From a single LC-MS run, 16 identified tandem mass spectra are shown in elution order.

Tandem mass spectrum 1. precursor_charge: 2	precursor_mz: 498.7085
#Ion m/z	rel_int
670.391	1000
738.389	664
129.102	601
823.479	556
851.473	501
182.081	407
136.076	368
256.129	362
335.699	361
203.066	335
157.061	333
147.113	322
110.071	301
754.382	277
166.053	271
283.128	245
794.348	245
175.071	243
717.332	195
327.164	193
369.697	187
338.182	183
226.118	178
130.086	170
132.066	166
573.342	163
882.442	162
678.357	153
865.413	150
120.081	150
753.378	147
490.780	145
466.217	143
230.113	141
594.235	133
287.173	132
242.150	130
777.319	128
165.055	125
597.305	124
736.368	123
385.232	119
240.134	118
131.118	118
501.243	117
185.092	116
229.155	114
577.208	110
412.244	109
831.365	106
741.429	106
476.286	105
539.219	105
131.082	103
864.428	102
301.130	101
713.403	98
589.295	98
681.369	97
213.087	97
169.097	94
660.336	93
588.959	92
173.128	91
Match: SDSIHYQM[Oxidation]
Chance of being right: 90%
Assigned peaks: {"166.053": "y1+", "594.235": "y4+", "794.348": "y6+", "203.066": "b2+", "831.365": "b7+", "230.113": "y2-CH4SO+", "577.208": "y4-NH3+", "777.319": "y6-NH3+", "175.071": "a2+", "110.071": "imm. H", "136.076": "imm. Y"}

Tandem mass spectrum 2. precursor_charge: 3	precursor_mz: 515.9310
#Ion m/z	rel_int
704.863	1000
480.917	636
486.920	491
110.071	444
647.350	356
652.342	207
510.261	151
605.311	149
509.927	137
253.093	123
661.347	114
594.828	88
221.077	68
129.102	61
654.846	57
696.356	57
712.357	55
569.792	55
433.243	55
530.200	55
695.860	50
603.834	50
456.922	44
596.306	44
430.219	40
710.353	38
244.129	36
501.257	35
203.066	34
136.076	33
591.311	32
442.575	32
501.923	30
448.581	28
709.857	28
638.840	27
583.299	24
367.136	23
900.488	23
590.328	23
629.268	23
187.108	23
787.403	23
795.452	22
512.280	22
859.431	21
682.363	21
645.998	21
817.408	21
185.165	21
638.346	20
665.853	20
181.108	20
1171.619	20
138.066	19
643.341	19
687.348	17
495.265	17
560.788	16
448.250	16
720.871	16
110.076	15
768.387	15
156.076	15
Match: HDNYVIRRTAVDS
Chance of being right: 99%
Assigned peaks: {"221.077": "y2+", "590.328": "y10++", "647.350": "y11++", "704.863": "y12++", "253.093": "b2+", "367.136": "b3+", "530.200": "b4+", "629.268": "b5+", "720.871": "b12++", "203.066": "y2-H2O+", "787.403": "y7-NH3+", "900.488": "y8-NH3+", "638.346": "y11-H2O++", "638.840": "y11-NH3++", "695.860": "y12-H2O++", "696.356": "y12-NH3++", "569.792": "b9-NH3++", "605.311": "b10-NH3++", "654.846": "b11-NH3++", "712.357": "b12-NH3++", "509.927": "precursor-H2O+++", "110.071": "imm. H", "136.076": "imm. Y", "510.261": "precursor-H2O+++ iso1"}

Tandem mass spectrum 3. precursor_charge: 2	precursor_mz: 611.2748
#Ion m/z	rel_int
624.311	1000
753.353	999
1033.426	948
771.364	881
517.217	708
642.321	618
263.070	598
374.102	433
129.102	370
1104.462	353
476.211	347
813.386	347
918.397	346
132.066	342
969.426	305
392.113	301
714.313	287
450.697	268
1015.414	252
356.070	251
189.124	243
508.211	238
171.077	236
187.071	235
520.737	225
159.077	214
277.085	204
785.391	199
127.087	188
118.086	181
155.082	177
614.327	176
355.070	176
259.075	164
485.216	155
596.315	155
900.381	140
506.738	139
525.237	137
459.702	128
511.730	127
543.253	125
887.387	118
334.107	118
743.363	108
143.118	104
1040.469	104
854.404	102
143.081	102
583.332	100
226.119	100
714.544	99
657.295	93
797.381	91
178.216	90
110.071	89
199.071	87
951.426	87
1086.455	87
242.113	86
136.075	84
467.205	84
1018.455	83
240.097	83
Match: EGAREVEM[Oxidation]DAV
Chance of being right: 99%
Assigned peaks: {"118.086": "y1+", "189.124": "y2+", "187.071": "b2+", "543.253": "b5+", "642.321": "b6+", "771.364": "b7+", "918.397": "b8+", "459.702": "b8++", "1033.426": "b9+", "517.217": "b9++", "1104.462": "b10+", "1018.455": "y9-NH3+", "240.097": "b3-H2O+", "525.237": "b5-H2O+", "624.311": "b6-H2O+", "753.353": "b7-H2O+", "854.404": "b8-CH4SO+", "900.381": "b8-H2O+", "450.697": "b8-H2O++", "969.426": "b9-CH4SO+", "1015.414": "b9-H2O+", "508.211": "b9-H2O++", "1040.469": "b10-CH4SO+", "1086.455": "b10-H2O+", "159.077": "a2+", "614.327": "a6+", "259.075": "int EM[Oxidation]-H2O", "263.070": "int M[Oxidation]D", "277.085": "int EM[Oxidation]", "334.107": "int M[Oxidation]DA", "374.102": "int EM[Oxidation]D-H2O", "392.113": "int EM[Oxidation]D"}

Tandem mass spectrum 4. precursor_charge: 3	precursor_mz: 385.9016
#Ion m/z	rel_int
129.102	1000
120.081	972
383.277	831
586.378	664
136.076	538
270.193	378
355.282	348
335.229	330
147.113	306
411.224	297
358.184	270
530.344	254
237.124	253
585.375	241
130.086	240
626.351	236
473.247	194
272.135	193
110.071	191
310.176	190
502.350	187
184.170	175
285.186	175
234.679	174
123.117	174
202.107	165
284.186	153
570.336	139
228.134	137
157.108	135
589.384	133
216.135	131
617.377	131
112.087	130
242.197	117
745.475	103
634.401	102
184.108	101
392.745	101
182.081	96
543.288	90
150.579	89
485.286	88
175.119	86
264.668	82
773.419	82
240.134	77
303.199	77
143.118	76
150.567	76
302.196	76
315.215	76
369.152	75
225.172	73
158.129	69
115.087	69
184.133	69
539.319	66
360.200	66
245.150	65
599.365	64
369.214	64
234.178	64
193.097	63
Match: RLLFSKTYK
Chance of being right: 99%
Assigned peaks: {"147.113": "y1+", "310.176": "y2+", "411.224": "y3+", "539.319": "y4+", "626.351": "y5+", "773.419": "y6+", "270.193": "b2+", "383.277": "b3+", "530.344": "b4+", "617.377": "b5+", "745.475": "b6+", "129.102": "y1-H2O+", "130.086": "y1-NH3+", "599.365": "b5-H2O+", "242.197": "a2+", "355.282": "a3+", "502.350": "a4+", "589.384": "a5+", "216.135": "int SK", "112.087": "imm. R-NH3", "120.081": "imm. F", "136.076": "imm. Y"}

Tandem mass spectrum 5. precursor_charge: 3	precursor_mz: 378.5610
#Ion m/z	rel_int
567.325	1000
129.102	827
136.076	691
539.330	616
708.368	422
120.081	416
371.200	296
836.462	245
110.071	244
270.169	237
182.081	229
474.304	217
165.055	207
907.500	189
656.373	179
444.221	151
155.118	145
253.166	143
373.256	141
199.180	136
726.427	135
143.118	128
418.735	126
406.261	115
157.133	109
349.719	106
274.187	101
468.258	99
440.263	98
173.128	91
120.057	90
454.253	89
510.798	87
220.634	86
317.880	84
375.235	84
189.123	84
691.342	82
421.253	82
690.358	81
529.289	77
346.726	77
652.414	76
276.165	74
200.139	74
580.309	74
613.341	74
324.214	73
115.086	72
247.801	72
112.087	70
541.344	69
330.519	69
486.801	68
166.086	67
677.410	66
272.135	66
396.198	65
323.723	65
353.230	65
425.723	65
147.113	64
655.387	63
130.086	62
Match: ILAKQRELY
Chance of being right: 99%
Assigned peaks: {"182.081": "y1+", "580.309": "y4+", "708.368": "y5+", "836.462": "y6+", "418.735": "y6++", "907.500": "y7+", "454.253": "y7++", "510.798": "y8++", "690.358": "y5-H2O+", "691.342": "y5-NH3+", "199.180": "a2+", "112.087": "imm. R-NH3", "136.076": "imm. Y"}

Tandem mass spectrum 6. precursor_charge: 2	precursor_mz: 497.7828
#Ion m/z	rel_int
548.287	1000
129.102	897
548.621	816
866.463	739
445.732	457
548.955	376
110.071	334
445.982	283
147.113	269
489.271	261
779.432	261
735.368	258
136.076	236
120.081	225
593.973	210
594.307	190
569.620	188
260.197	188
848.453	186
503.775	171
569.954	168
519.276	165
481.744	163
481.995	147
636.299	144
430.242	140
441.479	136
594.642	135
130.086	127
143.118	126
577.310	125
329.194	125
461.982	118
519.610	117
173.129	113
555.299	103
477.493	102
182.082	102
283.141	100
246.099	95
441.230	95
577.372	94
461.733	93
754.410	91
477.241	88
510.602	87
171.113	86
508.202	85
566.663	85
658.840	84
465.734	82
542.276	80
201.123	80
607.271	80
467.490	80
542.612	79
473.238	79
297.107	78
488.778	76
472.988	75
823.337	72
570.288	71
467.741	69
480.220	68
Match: KSSDFAVLK
Chance of being right: 99%
Assigned peaks: {"147.113": "y1+", "260.197": "y2+", "577.372": "y5+", "779.432": "y7+", "866.463": "y8+", "636.299": "b6+", "735.368": "b7+", "848.453": "b8+", "129.102": "y1-H2O+", "130.086": "y1-NH3+", "488.778": "precursor-H2O++", "489.271": "precursor-NH3++", "120.081": "imm. F"}

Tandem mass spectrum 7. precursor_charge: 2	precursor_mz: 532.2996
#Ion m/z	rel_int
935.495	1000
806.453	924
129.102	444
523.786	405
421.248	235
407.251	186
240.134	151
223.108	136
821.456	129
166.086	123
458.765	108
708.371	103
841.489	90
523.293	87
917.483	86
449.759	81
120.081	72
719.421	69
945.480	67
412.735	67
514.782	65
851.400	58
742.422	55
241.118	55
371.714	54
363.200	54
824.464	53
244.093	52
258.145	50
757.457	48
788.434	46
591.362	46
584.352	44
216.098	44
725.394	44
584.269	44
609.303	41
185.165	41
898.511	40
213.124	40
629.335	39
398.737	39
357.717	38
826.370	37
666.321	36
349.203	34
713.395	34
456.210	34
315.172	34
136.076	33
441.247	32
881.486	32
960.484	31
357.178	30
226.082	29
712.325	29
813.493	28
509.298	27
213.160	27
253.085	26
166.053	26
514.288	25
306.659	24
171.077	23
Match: KESQRLVGF
Chance of being right: 99%
Assigned peaks: {"166.086": "y1+", "223.108": "y2+", "591.362": "y5+", "719.421": "y6+", "806.453": "y7+", "935.495": "y8+", "258.145": "b2+", "629.335": "b5+", "315.172": "b5++", "742.422": "b6+", "371.714": "b6++", "841.489": "b7+", "421.248": "b7++", "898.511": "b8+", "449.759": "b8++", "917.483": "y8-H2O+", "240.134": "b2-H2O+", "241.118": "b2-NH3+", "456.210": "b4-NH3+", "306.659": "b5-NH3++", "725.394": "b6-NH3+", "363.200": "b6-NH3++", "824.464": "b7-NH3+", "412.735": "b7-NH3++", "881.486": "b8-NH3+", "441.247": "b8-NH3++", "813.493": "a7+", "523.293": "precursor-H2O++", "523.786": "precursor-NH3++", "185.165": "int LV-CO", "213.160": "int LV", "216.098": "int SQ", "120.081": "imm. F"}

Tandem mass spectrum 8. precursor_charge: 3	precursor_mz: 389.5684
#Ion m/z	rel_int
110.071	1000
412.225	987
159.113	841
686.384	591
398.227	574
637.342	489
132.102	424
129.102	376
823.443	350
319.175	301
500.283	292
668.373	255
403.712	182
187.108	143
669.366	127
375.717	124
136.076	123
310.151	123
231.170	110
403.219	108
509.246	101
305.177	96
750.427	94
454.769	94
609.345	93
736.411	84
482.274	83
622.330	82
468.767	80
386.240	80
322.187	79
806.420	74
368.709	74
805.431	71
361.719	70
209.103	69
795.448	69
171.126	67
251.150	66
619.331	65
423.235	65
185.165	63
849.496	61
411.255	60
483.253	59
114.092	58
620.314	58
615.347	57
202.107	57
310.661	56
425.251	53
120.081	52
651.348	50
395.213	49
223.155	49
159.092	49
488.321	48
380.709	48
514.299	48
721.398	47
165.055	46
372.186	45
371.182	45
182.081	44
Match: SVKAQTAHIVL
Chance of being right: 99%
Assigned peaks: {"132.102": "y1+", "231.170": "y2+", "187.108": "b2+", "386.240": "b4+", "514.299": "b5+", "615.347": "b6+", "686.384": "b7+", "823.443": "b8+", "412.225": "b8++", "468.767": "b9++", "114.092": "y1-H2O+", "668.373": "b7-H2O+", "805.431": "b8-H2O+", "806.420": "b8-NH3+", "403.219": "b8-H2O++", "403.712": "b8-NH3++", "159.113": "a2+", "795.448": "a8+", "209.103": "int AH", "223.155": "int HI-CO", "251.150": "int HI", "310.151": "int TAH", "322.187": "int AHI", "372.186": "int AQTA", "423.235": "int TAHI", "110.071": "imm. H"}

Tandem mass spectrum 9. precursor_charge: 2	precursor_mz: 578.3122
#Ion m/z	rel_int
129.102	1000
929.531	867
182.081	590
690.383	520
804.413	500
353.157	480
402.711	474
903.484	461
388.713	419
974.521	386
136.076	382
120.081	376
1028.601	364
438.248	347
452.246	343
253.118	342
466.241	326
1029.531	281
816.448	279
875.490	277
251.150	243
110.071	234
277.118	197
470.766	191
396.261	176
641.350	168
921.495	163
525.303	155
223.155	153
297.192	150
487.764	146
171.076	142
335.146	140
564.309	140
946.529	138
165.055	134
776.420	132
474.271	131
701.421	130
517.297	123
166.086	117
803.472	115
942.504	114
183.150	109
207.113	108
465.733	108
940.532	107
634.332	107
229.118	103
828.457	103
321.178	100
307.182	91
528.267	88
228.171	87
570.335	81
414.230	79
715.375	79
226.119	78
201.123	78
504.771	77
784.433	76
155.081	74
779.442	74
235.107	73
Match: SQHLPAKVEF
Chance of being right: 99%
Assigned peaks: {"166.086": "y1+", "690.383": "y6+", "803.472": "y7+", "940.532": "y8+", "470.766": "y8++", "353.157": "b3+", "466.241": "b4+", "634.332": "b6+", "277.118": "y2-H2O+", "335.146": "b3-H2O+", "438.248": "a4+", "297.192": "int PAK", "396.261": "int PAKV", "525.303": "int PAKVE", "110.071": "imm. H", "120.081": "imm. F"}
Probable second peptide in the scan: KVLDAIIQEK, charge 2, m/z 578.85; its peaks: b2+ 228.171, y4+ 517.297, y6+ 701.421, y7+ 816.448, y8+ 929.531, y9+ 1028.601

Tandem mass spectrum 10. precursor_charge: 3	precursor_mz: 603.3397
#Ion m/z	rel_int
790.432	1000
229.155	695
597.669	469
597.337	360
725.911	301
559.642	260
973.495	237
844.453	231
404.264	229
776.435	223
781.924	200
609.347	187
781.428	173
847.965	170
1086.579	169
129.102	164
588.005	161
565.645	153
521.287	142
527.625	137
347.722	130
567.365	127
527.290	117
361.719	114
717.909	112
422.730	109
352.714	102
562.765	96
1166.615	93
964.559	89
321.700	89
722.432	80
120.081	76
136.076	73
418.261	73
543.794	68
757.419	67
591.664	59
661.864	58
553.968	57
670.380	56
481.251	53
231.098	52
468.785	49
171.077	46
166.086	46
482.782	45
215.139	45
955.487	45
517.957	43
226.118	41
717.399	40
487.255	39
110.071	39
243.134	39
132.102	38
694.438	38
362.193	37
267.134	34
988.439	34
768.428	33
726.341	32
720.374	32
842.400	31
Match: [Gln->pyro-Glu]-QNVRKILESDRKEPL
Chance of being right: 99%
Assigned peaks: {"132.102": "y1+", "229.155": "y2+", "321.700": "y5++", "757.419": "y6+", "844.453": "y7+", "422.730": "y7++", "973.495": "y8+", "487.255": "y8++", "1086.579": "y9+", "543.794": "y9++", "481.251": "b4+", "609.347": "b5+", "722.432": "b6+", "361.719": "b6++", "418.261": "b7++", "964.559": "b8+", "482.782": "b8++", "1166.615": "b10+", "661.864": "b11++", "725.911": "b12++", "790.432": "b13++", "955.487": "y8-H2O+", "352.714": "b6-H2O++", "717.399": "b12-NH3++", "781.428": "b13-H2O++", "781.924": "b13-NH3++", "694.438": "a6+", "597.337": "precursor-H2O+++", "597.669": "precursor-NH3+++", "215.139": "int LE-CO", "243.134": "int LE"}

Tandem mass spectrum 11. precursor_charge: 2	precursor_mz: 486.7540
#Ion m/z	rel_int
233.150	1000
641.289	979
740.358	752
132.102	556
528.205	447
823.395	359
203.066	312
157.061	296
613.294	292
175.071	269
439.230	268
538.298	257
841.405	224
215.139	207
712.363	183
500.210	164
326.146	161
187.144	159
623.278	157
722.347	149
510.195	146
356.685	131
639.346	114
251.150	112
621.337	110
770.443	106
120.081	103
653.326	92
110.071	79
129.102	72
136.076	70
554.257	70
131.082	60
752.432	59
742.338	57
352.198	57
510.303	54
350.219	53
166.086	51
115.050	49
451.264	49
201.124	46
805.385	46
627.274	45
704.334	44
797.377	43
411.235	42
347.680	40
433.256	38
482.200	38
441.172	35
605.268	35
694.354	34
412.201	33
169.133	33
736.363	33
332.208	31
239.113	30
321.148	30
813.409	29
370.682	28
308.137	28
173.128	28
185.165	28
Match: SDSTHLVTL
Chance of being right: 99%
Assigned peaks: {"132.102": "y1+", "233.150": "y2+", "770.443": "y7+", "203.066": "b2+", "528.205": "b5+", "641.289": "b6+", "321.148": "b6++", "740.358": "b7+", "370.682": "b7++", "841.405": "b8+", "215.139": "y2-H2O+", "752.432": "y7-H2O+", "510.195": "b5-H2O+", "623.278": "b6-H2O+", "722.347": "b7-H2O+", "823.395": "b8-H2O+", "412.201": "b8-H2O++", "175.071": "a2+", "500.210": "a5+", "613.294": "a6+", "712.363": "a7+", "813.409": "a8+", "173.128": "int VT-CO", "201.124": "int VT", "239.113": "int TH", "251.150": "int HL", "308.137": "int STH-H2O", "326.146": "int STH", "350.219": "int HLV", "352.198": "int THL", "439.230": "int STHL", "441.172": "int DSTH", "451.264": "int THLV", "110.071": "imm. H"}

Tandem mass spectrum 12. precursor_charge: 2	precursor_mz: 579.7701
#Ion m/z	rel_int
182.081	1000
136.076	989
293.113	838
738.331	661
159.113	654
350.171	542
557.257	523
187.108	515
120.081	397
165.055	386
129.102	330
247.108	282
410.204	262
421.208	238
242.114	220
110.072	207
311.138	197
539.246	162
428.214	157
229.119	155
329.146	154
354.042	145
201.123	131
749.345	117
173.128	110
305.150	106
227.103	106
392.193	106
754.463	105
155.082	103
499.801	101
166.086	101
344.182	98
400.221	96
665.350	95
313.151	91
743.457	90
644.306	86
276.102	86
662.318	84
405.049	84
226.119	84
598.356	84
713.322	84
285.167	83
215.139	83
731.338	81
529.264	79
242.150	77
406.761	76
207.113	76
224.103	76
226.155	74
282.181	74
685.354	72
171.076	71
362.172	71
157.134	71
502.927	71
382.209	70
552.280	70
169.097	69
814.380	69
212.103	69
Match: SVYAPGSSVEY
Chance of being right: 99%
Assigned peaks: {"182.081": "y1+", "738.331": "y7+", "187.108": "b2+", "350.171": "b3+", "421.208": "b4+", "662.318": "b7+", "749.345": "b8+", "293.113": "y2-H2O+", "169.097": "b2-H2O+", "644.306": "b7-H2O+", "731.338": "b8-H2O+", "159.113": "a2+", "155.082": "int PG", "201.123": "int VE-CO", "224.103": "int PGS-H2O", "226.119": "int APG", "229.119": "int VE", "242.114": "int PGS", "313.151": "int APGS", "329.146": "int PGSS", "428.214": "int PGSSV", "557.257": "int PGSSVE", "136.076": "imm. Y"}

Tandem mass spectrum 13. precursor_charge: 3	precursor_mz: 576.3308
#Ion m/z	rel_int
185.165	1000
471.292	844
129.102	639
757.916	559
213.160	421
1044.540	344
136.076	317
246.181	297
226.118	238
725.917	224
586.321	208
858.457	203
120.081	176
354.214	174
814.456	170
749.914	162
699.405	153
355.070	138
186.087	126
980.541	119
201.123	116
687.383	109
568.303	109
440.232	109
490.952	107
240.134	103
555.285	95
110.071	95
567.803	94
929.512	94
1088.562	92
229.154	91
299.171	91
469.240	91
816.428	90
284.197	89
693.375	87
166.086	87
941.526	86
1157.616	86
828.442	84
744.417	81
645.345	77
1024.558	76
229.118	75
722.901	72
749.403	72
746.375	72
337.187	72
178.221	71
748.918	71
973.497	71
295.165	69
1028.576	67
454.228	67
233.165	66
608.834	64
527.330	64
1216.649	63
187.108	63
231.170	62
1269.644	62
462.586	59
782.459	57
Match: VLANIKM[Oxidation]LEIDPQKV
Chance of being right: 99%
Assigned peaks: {"246.181": "y2+", "471.292": "y4+", "586.321": "y5+", "699.405": "y6+", "828.442": "y7+", "941.526": "y8+", "1088.562": "y9+", "1216.649": "y10+", "608.834": "y10++", "757.916": "y13++", "814.456": "y14++", "213.160": "b2+", "284.197": "b3+", "1028.576": "b9+", "229.154": "y2-NH3+", "568.303": "y5-H2O+", "725.917": "y13-CH4SO++", "748.918": "y13-H2O++", "749.403": "y13-NH3++", "782.459": "y14-CH4SO++", "185.165": "a2+", "186.087": "int AN", "201.123": "int ID-CO", "226.118": "int PQ", "229.118": "int ID", "299.171": "int LAN", "354.214": "int PQK", "454.228": "int IDPQ", "469.240": "int DPQK"}

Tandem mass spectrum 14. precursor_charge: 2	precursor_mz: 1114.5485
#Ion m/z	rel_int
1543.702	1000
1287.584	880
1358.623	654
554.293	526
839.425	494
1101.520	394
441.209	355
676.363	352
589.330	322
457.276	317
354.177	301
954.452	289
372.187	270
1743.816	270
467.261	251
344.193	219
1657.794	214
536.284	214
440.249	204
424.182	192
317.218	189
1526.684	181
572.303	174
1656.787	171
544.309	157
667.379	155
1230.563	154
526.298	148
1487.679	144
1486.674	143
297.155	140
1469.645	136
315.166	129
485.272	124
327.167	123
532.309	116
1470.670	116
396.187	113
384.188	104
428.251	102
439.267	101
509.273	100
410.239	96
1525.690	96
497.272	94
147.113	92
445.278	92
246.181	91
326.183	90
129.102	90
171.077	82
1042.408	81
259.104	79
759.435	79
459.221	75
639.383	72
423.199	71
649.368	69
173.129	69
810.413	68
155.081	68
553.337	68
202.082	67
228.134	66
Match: LGSGGLSIGQAGEFDYSGSQAVK
Chance of being right: 98%
Assigned peaks: {"147.113": "y1+", "246.181": "y2+", "317.218": "y3+", "445.278": "y4+", "532.309": "y5+", "589.330": "y6+", "676.363": "y7+", "839.425": "y8+", "954.452": "y9+", "1101.520": "y10+", "1230.563": "y11+", "1287.584": "y12+", "1358.623": "y13+", "1486.674": "y14+", "1543.702": "y15+", "1656.787": "y16+", "1743.816": "y17+", "315.166": "b4+", "372.187": "b5+", "485.272": "b6+", "572.303": "b7+", "129.102": "y1-H2O+", "428.251": "y4-NH3+", "1469.645": "y14-NH3+", "1525.690": "y15-H2O+", "1526.684": "y15-NH3+", "297.155": "b4-H2O+", "354.177": "b5-H2O+", "467.261": "b6-H2O+", "554.293": "b7-H2O+", "667.379": "b8-H2O+", "344.193": "a5+", "457.276": "a6+", "544.309": "a7+", "202.082": "int GSG", "228.134": "int GGL", "259.104": "int GSGG", "1487.679": "y14+ iso1", "1657.794": "y16+ iso1"}

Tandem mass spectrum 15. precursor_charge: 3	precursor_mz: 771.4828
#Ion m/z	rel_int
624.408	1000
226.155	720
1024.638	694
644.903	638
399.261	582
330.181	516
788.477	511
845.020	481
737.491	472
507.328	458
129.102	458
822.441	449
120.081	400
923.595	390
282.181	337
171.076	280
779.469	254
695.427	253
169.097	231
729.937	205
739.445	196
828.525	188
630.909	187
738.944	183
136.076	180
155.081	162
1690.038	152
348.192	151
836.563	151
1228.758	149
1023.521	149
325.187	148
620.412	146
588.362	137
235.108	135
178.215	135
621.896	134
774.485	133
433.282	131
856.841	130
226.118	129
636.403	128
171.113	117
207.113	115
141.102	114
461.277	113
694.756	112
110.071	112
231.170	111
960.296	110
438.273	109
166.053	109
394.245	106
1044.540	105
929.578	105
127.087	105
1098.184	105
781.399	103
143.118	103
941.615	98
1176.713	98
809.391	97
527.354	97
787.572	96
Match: FSLIKKGKATTITSVLPKPALV
Chance of being right: 99%
Assigned peaks: {"231.170": "y2+", "399.261": "y4+", "527.354": "y5+", "624.408": "y6+", "737.491": "y7+", "836.563": "y8+", "923.595": "y9+", "1024.638": "y10+", "235.108": "b2+", "348.192": "b3+", "461.277": "b4+", "774.485": "b7+", "588.362": "b11++", "644.903": "b12++", "695.427": "b13++", "738.944": "b14++", "788.477": "b15++", "845.020": "b16++", "1098.184": "b21++", "330.181": "b3-H2O+", "729.937": "b14-H2O++", "779.469": "b15-H2O++", "207.113": "a2+", "433.282": "a4+", "141.102": "int PA-CO", "169.097": "int PA", "226.155": "int PK", "282.181": "int PAL", "394.245": "int PKPA", "507.328": "int PKPAL", "120.081": "imm. F", "739.445": "b14++ iso1"}

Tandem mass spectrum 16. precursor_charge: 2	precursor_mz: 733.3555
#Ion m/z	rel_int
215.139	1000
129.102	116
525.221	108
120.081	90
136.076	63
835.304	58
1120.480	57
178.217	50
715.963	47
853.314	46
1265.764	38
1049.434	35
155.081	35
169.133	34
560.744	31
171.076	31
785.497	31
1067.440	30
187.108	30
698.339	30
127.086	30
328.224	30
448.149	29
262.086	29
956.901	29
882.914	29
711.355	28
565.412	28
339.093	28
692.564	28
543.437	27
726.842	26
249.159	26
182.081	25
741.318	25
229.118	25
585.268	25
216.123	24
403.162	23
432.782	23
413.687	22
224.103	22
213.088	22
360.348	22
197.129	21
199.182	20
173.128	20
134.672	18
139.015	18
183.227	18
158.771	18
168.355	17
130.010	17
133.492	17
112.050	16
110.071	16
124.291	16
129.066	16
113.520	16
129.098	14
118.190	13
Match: M[Oxidation]NDAFGGGSLTALPV
Chance of being right: 90%
Assigned peaks: {"215.139": "y2+", "328.224": "y3+", "262.086": "b2+", "448.149": "b4+", "853.314": "b9+", "1067.440": "b11+", "197.129": "y2-H2O+", "835.304": "b9-H2O+", "1049.434": "b11-H2O+", "1120.480": "b12-H2O+", "120.081": "imm. F"}

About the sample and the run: The analysed material came from Homo sapiens. Sample conditions: extract: HLA-I bound peptides (immunoprecipitation). Digestion enzyme: none used. Fragmentation by HCD; spectra measured on Orbitrap Fusion Lumos.